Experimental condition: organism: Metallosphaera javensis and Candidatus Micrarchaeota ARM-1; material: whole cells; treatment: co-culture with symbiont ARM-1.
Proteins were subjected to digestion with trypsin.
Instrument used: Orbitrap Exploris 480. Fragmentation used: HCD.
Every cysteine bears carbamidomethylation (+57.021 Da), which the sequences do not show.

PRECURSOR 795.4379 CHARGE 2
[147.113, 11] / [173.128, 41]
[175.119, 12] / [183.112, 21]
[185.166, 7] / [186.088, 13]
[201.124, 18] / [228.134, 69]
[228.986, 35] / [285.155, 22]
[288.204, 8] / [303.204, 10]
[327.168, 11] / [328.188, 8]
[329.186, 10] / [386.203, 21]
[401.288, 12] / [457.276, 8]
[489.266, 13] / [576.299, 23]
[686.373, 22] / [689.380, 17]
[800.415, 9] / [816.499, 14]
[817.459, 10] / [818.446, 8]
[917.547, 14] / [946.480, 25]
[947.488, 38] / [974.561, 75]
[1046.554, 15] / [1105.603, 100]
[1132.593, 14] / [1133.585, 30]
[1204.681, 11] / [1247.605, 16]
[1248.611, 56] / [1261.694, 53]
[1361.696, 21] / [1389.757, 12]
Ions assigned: y1 at 175.119; y2 at 288.204; y3 at 401.288; y7 at 816.499; y8 at 917.547; y9 at 974.561; y10 at 1105.603; y11 at 1204.681; y12 at 1261.694; y13 at 1389.757; b2 at 201.124; b3 at 329.186; b4 at 386.203; y13-H2O++ at 686.373; b2-H2O at 183.112; a2 at 173.128; QG internal at 186.088; QGV internal at 285.155
Potential peptides:
  SIQGVMGTNSTIILR 99%
PTMs: none
Error: +0.4 ppm
Explained intensity: 51%
Backbone bonds with an ion: 10 of 14
Order not fixed by the main ion series: S1-I2, N9-I12